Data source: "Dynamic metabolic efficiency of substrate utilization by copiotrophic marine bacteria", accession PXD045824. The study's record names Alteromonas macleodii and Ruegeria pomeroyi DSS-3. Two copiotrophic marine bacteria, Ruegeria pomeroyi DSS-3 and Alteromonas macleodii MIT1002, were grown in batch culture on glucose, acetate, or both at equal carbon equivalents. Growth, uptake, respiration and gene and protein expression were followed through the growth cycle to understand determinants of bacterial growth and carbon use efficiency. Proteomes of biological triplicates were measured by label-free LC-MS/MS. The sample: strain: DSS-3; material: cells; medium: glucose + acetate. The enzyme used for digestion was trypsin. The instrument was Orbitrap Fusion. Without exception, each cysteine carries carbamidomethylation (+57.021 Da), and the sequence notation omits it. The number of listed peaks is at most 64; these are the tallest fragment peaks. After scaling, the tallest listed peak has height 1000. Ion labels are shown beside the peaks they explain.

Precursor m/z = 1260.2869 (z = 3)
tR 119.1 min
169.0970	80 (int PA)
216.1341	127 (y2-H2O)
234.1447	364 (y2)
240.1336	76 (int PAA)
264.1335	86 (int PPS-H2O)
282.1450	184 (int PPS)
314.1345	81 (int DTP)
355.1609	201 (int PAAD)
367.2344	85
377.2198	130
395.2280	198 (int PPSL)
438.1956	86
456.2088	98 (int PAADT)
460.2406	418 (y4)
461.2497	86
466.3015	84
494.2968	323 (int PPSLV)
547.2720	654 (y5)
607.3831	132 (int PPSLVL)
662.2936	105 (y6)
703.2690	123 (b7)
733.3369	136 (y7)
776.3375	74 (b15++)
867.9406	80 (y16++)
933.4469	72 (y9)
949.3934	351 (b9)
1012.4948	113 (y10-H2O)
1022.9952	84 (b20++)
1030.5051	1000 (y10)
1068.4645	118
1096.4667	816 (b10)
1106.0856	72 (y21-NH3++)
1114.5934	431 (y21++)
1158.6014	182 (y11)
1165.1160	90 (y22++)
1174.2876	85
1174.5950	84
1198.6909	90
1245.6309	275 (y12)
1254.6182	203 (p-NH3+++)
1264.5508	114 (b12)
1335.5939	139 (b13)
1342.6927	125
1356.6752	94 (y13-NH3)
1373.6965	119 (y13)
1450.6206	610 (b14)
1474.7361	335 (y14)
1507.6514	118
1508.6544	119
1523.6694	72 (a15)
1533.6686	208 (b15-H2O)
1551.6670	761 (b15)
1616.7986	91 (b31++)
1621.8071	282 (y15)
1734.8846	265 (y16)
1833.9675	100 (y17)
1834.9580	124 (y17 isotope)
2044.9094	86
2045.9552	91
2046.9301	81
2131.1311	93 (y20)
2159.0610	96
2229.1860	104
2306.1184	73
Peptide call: GSDGDRDFVFPAADTPPSLVLFTQSKPSLADSPESK
Confidence: 99%
PTMs: none | Calculated monoisotopic mass: 3777.8374 Da | Matched intensity: 86% | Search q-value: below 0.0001 | Taxon: Ruegeria pomeroyi | Measured neutral mass: 3777.839 Da | Residues whose order the peaks leave open: G1-D7, F8-V9, P11-A12, P17-L19, S28-L29, P33-E34, S35-K36